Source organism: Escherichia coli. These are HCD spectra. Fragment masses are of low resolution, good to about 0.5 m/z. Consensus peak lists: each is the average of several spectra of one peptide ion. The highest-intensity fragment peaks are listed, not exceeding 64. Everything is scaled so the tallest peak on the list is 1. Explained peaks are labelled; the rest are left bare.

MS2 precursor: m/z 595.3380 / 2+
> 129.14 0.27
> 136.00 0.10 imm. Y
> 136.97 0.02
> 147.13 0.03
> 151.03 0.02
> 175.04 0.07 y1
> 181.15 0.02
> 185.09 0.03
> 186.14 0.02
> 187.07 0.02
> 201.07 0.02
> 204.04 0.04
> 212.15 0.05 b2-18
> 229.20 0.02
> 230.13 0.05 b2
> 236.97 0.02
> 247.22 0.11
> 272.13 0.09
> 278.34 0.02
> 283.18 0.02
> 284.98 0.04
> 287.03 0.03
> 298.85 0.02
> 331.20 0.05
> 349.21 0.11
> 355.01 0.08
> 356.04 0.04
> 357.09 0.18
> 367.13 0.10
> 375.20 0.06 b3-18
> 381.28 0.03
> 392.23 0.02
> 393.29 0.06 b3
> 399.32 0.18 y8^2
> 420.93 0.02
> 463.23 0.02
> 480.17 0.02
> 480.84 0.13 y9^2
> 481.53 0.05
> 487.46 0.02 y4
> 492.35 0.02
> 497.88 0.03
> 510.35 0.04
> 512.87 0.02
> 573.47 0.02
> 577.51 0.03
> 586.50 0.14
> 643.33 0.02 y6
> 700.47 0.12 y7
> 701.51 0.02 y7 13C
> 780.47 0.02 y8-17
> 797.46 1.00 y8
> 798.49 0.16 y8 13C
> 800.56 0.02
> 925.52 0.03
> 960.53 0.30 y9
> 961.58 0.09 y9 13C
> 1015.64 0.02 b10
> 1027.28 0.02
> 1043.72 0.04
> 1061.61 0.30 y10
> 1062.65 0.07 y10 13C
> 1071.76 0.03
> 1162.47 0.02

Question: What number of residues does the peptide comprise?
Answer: 11 amino acid residues.

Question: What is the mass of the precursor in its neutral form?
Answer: Taking the proton mass 1.00728 off the m/z and then multiplying by 2 gives 1188.661 Da.

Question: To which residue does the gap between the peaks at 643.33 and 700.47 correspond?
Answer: The interval measures 57.14 and matches glycine (G), residue mass 57.02.

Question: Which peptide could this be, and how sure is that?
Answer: KTYPGGVQALR
ID confidence: near certain
Lower-ranked matches: none

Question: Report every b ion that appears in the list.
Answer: b2, b3 and b10.

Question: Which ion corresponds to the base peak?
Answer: The ion y8 gives the peak at m/z 797.46; it corresponds to the last 8 residues (PGGVQALR), charge 1+.

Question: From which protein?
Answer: Uncharacterized ABC transporter ATP-binding protein YadG (yadG, P36879), residues 12 to 22.

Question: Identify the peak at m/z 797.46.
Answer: The annotation at m/z 797.46 is y8, which stands for the last 8 residues (PGGVQALR), charge 1+.